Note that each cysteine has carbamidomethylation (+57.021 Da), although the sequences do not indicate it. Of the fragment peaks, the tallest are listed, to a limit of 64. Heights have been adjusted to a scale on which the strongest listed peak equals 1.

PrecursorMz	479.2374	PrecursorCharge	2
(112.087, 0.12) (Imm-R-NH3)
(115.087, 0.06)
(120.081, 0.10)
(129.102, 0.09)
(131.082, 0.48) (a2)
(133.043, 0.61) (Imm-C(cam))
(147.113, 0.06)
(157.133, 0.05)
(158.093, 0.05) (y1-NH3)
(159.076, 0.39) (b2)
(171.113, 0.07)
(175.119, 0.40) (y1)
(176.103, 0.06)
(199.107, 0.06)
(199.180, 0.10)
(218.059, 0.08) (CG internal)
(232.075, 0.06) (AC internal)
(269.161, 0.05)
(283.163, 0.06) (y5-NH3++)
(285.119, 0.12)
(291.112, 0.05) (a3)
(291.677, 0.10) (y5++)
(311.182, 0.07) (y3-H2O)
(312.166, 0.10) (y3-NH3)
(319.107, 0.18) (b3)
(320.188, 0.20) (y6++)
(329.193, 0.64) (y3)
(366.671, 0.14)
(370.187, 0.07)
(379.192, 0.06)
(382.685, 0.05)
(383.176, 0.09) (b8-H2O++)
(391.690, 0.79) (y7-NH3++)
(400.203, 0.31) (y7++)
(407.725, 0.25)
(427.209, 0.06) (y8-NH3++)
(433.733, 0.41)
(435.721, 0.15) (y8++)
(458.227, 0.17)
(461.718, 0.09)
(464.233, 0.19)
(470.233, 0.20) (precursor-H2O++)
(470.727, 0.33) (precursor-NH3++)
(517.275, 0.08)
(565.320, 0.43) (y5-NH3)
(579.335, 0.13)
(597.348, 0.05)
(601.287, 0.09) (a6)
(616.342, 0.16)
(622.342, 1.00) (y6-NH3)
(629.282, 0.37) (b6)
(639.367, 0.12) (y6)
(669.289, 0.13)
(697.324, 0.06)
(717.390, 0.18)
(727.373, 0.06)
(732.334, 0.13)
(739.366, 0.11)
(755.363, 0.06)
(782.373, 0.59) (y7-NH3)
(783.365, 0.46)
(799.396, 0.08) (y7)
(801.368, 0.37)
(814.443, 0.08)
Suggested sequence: SACGPRPGR
Reliability: confident, 99%
Mods: only the fixed ones; Formula: C37H64N16O12S; Calculated monoisotopic mass: 956.4610 Da; Bonds covered: 6 of 8; Specificity: one end was not made by the enzyme; Order not shown by the fragments: P5-R6, P7-G8

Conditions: Taxonomy: Homo sapiens. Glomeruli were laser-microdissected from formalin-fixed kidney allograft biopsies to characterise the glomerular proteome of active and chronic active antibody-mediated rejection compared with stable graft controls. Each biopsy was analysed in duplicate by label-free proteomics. Recorded for this sample: material: laser-microdissected glomeruli from FFPE kidney allograft biopsy. The peptides result from digestion with trypsin. Instrument used: Orbitrap Fusion Lumos.